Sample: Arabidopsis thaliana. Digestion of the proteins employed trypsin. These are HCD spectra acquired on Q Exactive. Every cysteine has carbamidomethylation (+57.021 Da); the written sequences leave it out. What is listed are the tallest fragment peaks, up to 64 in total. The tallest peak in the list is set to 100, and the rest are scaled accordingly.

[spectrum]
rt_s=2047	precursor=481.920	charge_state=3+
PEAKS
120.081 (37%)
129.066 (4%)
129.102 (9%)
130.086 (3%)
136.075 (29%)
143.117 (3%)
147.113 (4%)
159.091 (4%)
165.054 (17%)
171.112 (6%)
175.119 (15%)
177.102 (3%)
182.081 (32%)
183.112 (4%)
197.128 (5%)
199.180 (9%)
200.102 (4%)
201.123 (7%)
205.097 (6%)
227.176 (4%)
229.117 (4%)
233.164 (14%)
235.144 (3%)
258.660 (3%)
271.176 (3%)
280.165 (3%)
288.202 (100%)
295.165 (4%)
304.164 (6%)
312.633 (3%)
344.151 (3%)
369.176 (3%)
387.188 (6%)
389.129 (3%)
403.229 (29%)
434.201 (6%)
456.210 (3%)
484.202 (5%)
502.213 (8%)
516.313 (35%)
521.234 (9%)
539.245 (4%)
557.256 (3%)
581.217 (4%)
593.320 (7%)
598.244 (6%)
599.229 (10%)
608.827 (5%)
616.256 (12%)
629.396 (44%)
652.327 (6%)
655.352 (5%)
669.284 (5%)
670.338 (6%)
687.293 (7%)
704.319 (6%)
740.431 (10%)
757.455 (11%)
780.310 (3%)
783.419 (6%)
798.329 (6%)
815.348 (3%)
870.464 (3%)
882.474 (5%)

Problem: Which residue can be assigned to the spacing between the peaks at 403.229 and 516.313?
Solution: The gap is 113.084, which matches leucine or isoleucine (L/I), residue mass 113.084.

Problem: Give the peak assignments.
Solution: 175.119 (y1 +R) | 288.202 (y2 +I) | 403.229 (y3 +D) | 516.313 (y4 +L) | 258.660 (y4++) | 629.396 (y5 +L) | 757.455 (y6 +Q) | 171.112 (b2 +LG) | 387.188 (b4 +TD) | 502.213 (b5 +D) | 616.256 (b6 +N) | 687.293 (b7 +A) | 815.348 (b8 +Q) | 271.176 (y2-NH3) | 740.431 (y6-NH3) | 369.176 (b4-H2O) | 484.202 (b5-H2O) | 598.244 (b6-H2O) | 599.229 (b6-NH3) | 669.284 (b7-H2O) | 798.329 (b8-NH3) | 143.117 (a2) | 199.180 (int. LL-CO) | 200.102 (int. AQ) | 201.123 (int. LD-CO) | 227.176 (int. LL) | 229.117 (int. LD) | 389.129 (int. GTDD)

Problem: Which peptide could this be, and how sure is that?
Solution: LGTDDNAQLLDIR
Confidence: 99%

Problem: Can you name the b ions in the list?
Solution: b2, b4, b5, b6, b7 and b8.

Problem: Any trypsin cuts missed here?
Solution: No.

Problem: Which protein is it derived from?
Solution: Rhodanese-like domain-containing protein 4, chloroplastic (STR4, Q9M158), residues 142 to 154 (other genes whose proteins hold it: 4).